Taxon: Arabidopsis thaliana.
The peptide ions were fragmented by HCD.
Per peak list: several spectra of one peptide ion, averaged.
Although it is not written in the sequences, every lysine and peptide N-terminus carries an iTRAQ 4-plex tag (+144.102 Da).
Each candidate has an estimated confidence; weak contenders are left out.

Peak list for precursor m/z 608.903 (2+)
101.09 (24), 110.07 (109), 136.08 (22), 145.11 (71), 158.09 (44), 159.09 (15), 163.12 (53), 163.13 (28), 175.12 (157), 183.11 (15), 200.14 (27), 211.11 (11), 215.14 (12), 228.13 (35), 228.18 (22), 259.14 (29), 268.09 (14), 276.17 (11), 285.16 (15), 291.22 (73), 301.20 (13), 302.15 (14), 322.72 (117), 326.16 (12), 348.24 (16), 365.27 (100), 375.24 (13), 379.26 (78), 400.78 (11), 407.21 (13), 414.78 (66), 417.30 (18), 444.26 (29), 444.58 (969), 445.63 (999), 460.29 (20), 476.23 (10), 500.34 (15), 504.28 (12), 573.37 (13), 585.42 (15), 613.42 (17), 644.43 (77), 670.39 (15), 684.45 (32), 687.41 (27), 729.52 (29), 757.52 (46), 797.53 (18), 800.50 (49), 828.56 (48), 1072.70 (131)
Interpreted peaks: 175.12 [y1], 276.17 [y2], 460.29 [y4], 573.37 [y5], 687.41 [y6], 800.50 [y7], 417.30 [b1], 644.43 [b3], 757.52 [b4], 379.26 [b4++], 828.56 [b5], 414.78 [b5++], 158.09 [y1-NH3], 259.14 [y2-NH3], 670.39 [y6-NH3], 729.52 [a4], 145.11 [whole tag]
Best candidate: KLNIAITR
Conf.: near certain
Alternative assignments: none
Modifications: only the fixed ones
Calculated monoisotopic mass: 1215.7907 Da
Species: Arabidopsis thaliana